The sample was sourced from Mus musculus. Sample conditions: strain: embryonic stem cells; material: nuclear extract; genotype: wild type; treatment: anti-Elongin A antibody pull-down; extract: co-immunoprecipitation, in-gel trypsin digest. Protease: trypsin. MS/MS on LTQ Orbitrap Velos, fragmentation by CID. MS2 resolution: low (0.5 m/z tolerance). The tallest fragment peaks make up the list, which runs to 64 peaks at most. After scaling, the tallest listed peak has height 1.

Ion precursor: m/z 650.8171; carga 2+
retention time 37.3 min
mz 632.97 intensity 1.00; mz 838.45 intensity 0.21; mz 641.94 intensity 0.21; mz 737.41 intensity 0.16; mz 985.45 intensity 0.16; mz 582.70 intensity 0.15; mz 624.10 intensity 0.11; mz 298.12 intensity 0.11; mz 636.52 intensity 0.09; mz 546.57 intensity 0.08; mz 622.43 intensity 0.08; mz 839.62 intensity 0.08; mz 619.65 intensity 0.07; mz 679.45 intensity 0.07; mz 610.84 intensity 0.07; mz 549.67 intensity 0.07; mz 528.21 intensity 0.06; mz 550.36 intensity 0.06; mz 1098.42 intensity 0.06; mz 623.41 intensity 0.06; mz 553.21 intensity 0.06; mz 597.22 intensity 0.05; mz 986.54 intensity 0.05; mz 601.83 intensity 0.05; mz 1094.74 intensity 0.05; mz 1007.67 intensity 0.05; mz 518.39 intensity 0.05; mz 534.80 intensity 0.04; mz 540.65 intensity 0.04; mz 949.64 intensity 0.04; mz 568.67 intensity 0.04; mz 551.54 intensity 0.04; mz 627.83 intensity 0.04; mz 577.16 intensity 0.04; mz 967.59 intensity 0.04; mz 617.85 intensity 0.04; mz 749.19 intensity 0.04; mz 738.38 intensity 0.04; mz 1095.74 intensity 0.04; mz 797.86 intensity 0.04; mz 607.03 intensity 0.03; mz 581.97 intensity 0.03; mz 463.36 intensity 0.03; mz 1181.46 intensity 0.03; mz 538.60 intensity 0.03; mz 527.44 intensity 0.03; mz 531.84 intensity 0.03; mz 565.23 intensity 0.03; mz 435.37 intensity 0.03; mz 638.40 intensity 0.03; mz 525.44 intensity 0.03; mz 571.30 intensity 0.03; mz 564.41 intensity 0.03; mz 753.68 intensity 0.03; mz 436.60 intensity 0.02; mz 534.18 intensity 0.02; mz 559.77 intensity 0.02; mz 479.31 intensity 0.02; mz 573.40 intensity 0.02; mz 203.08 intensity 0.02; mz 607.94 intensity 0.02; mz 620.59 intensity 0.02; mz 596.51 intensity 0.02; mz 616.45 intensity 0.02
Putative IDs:
1. TTIFTDAKESST - 99%
Molecular formula: C55H89N13O23
Monoisotopic mass: 1299.6194 Da
Mass error: +0.2 ppm
Intensity explained: 34%
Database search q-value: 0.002
Measured neutral mass: 1299.620 Da
Specificity: one end was not made by the enzyme
Order taken from the database: A7-E9, S11-T12
Annotation:
b2 203.08
b3-H2O 298.12
a4 435.37
b4 463.36
b5-H2O 546.57
b5 564.41
y6 622.43
precursor-H2O++ 641.94
b6 679.45
y7 737.41
y7 iso1 738.38
y8 838.45
y8 iso1 839.62
y9-H2O 967.59
y9 985.45
y9 iso1 986.54
b9 1007.67
b10 1094.74
b10 iso1 1095.74